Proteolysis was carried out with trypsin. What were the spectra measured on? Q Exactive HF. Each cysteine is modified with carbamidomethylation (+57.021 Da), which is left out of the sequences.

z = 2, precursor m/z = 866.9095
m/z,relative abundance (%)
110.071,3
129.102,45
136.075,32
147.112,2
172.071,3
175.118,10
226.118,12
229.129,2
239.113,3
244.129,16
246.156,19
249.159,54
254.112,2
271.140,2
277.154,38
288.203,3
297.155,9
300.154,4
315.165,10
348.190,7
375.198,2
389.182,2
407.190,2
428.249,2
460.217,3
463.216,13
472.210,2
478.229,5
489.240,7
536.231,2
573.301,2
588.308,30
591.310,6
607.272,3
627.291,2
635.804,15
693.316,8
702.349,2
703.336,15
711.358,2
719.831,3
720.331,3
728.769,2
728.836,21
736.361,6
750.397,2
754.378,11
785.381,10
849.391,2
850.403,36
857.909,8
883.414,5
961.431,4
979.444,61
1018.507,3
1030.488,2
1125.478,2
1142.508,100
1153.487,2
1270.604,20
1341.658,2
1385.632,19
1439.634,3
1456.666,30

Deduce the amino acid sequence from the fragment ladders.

The 2+ precursor at m/z 866.9095 corresponds to a neutral mass of 1731.804 Da.

y series, C-terminal end first, starting from the mass of water plus a proton (19.018):
y1 175.118: +156.100 = R
y2 246.156: +71.038 = A
y3 375.198: +129.042 = E
y4 489.240: +114.042 = N
y5 588.308: +99.068 = V
y6 703.336: +115.028 = D
y7 850.403: +147.067 = F
y8 979.444: +129.041 = maybe E
y9 1142.508: +163.064 = Y
y10 1270.604: +128.096 = K
y11 1385.632: +115.028 = D
y12 1456.666: +71.034 = A
Subtracting the last y ion from MH+: 276.15 = possibly L/I + Y

The b-ion series, read from the N-terminus, with a start of 1.007 (one proton):
b2 277.154: +276.147 = possibly L/I + Y
b3 348.190: +71.036 = A
b4 463.216: +115.026 = D
b5 591.310: +128.094 = K
b6 754.378: +163.068 = Y
b7 883.414: +129.036 = maybe E
b8 1030.488: +147.074 = F

What the steps support is [276.147]ADKY[129.036]FDVNEAR; they leave the rest open.

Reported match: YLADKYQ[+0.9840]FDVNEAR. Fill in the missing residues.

YL accounts for the 276.147 gap (calc. 276.147).
Q[+0.9840] accounts for the 129.036 gap (calc. 129.043).
The peptide's calculated mass is 1731.810 Da.

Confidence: 99%
Marked peaks: 175.118 y1; 246.156 y2; 375.198 y3; 489.240 y4; 588.308 y5; 703.336 y6; 850.403 y7; 979.444 y8; 1142.508 y9; 1270.604 y10; 635.804 y10++; 1385.632 y11; 693.316 y11++; 1456.666 y12; 728.836 y12++; 785.381 y13++; 277.154 b2; 348.190 b3; 463.216 b4; 591.310 b5; 754.378 b6; 883.414 b7; 1030.488 b8; 229.129 y2-NH3; 472.210 y4-NH3; 961.431 y8-H2O; 1125.478 y9-NH3; 627.291 y10-NH3++; 1439.634 y12-NH3; 719.831 y12-H2O++; 573.301 b5-H2O; 736.361 b6-H2O; 249.159 a2; 857.909 precursor-H2O++; 244.129 DK internal; 300.154 LAD internal; 315.165 ADK internal; 407.190 DKY internal; 428.249 LADK internal; 478.229 ADKY internal; 536.231 DKYQ[+0.9840] internal; 136.075 immonium Y; 720.331 y12-H2O++ iso1